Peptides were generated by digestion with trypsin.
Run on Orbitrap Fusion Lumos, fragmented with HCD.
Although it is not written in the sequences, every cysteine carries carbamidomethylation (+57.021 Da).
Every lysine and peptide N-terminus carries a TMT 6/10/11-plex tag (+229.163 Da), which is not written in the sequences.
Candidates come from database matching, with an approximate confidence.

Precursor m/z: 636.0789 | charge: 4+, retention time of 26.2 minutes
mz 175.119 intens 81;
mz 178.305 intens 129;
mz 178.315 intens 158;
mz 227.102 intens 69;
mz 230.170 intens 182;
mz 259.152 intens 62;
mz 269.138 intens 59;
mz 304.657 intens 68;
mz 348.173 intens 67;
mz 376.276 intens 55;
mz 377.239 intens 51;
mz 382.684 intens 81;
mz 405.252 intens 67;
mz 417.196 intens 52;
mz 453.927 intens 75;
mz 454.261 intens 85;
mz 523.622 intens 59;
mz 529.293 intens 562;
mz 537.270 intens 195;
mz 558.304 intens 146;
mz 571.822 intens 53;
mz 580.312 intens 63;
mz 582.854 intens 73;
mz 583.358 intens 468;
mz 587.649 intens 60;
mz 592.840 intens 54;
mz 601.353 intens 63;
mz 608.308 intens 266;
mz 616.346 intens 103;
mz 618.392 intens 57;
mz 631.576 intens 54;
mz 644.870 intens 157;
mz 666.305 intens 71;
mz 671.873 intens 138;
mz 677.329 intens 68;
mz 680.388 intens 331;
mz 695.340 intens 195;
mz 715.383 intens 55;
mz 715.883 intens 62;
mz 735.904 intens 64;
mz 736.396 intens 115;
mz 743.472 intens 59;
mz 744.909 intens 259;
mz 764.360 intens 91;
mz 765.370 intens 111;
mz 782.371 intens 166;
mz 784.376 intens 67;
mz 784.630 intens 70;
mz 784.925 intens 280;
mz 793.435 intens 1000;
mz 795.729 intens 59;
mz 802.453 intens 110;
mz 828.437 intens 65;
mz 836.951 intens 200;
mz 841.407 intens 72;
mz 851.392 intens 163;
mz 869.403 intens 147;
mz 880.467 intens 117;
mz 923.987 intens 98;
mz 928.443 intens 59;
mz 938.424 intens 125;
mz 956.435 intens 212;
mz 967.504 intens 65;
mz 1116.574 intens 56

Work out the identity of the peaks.
y12++: 793.435
y12+++: 529.293
y10++: 680.388
y12-NH3++: 784.925
b3: 608.308
y11++: 744.909
b7: 956.435
y13++: 836.951
b4: 695.340
b2: 537.270
tag ion: 230.170
b5: 782.371
b6-H2O: 851.392
y9++: 644.870
b6: 869.403
y13+++: 558.304
y10-NH3++: 671.873
b7-H2O: 938.424
y14++: 880.467
y11-NH3++: 736.396
y15++: 923.987
b5-H2O: 764.360
y10+++ iso1: 454.261
y1: 175.119
y10+++: 453.927
a6: 841.407
internal PE: 227.102
b4-H2O: 677.329
y16++: 967.504
y13-NH3++: 828.437
y11-H2O++: 735.904
y8++: 601.353
a3: 580.312
a7: 928.443
y4: 743.472
y8-NH3++: 592.840
prec-H2O++++: 631.576
b1: 377.239

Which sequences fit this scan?
FCASSSSPEASSSQRPNKR
Assignment confidence: confident

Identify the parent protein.
AAA+ ATPase domain-containing protein (At4g02480, A0A178UYB6), residues 14 to 32; the same sequence is also encoded elsewhere (other genes: 3).

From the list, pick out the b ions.
b1, b2, b3, b4, b5, b6 and b7.

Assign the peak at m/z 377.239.
m/z 377.239 = b1; the first residue (F), charge 1+.

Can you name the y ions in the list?
y1, y4, y8, y9, y10, y11, y12, y13, y14, y15 and y16.